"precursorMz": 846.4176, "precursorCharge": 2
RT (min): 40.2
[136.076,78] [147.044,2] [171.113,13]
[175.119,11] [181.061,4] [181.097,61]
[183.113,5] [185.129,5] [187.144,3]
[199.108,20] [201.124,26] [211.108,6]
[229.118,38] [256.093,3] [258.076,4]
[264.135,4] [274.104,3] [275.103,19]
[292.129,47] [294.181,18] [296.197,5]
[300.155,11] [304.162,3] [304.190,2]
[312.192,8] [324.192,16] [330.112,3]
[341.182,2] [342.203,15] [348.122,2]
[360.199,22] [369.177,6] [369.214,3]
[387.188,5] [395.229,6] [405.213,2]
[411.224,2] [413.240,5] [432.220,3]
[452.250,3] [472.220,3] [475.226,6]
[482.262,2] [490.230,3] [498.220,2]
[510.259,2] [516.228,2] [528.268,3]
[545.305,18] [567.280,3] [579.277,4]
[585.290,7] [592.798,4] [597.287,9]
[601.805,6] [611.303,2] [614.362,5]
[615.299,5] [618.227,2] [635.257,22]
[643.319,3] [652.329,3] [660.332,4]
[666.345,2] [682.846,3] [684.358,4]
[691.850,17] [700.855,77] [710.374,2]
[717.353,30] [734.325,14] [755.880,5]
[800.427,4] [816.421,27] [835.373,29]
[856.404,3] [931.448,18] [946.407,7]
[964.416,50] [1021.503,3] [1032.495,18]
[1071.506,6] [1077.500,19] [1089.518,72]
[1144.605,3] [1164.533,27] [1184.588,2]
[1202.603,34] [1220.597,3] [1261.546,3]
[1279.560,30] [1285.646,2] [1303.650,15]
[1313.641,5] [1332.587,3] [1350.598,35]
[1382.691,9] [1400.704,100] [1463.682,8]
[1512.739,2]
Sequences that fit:
1) YQPTLGTDVGDLQER, probability 99%
Mods: none; Formula: C72H114N20O27; Cleavages seen: 13 of 14; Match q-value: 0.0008; Protein's organism: Synechocystis sp.; Precursor neutral mass: 1690.821 Da; Termini: one end was not made by the enzyme; Residues the ladder does not order: Y1-Q2
What each peak is: 136.076: immonium Y, 171.113: LG internal, 175.119: y1+, 181.097: PT-H2O internal, 199.108: PT internal, 201.124: DL-CO internal, 229.118: DL internal, 256.093: GTD-H2O internal, 264.135: a2+, 274.104: GTD internal, 275.103: b2-NH3+, 292.129: b2+, 294.181: PTL-H2O internal, 304.162: y2+, 312.192: PTL internal, 369.214: PTLG internal, 387.188: LGTD internal, 432.220: y3+, 472.220: b4-H2O+, 490.230: b4+, 545.305: y4+, 585.290: PTLGTD internal, 592.798: y11-H2O++, 601.805: y11++, 652.329: y12++, 660.332: b6+, 691.850: y13-H2O++, 700.855: y13++, 717.353: y6+, 755.880: y14-H2O++, 816.421: y7+, 931.448: y8+, 1032.495: b10+, 1071.506: y10-H2O+, 1089.518: y10+, 1184.588: y11-H2O+, 1202.603: y11+, 1285.646: y12-H2O+, 1303.650: y12+, 1382.691: y13-H2O+, 1400.704: y13+

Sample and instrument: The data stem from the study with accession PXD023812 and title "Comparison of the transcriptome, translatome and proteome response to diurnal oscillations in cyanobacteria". The analysed material came from Synechocystis sp. PCC 6803 substr. GT-I. Recorded for this sample: strain: PCC 6803 substrain GT-I; material: cells; medium: BG-11; setting: turbidostat photobioreactor, artificial day-night light regime, 7% CO2. The enzyme used for digestion was trypsin. Precursors were fragmented using HCD; instrument: Q Exactive HF.